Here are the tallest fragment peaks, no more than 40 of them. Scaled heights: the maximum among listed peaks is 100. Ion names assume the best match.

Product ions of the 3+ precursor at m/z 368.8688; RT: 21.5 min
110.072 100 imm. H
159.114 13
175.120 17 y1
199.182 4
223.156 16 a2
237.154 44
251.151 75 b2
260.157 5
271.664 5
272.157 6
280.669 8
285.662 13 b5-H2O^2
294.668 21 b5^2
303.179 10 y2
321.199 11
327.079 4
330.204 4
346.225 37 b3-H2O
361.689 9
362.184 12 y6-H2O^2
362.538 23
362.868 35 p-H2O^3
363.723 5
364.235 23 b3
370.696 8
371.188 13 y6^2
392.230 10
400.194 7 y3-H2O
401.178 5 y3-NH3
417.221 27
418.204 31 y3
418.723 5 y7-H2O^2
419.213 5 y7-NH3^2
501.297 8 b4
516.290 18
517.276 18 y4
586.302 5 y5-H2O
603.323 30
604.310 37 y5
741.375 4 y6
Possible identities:
- HLLHSVN[+0.9840]QR: 50%
- HLLHSVNQ[+0.9840]R: 45%
Species: Homo sapiens

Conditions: Sample from Homo sapiens. Peptides were generated by digestion with trypsin. Ion dissociation was performed by HCD.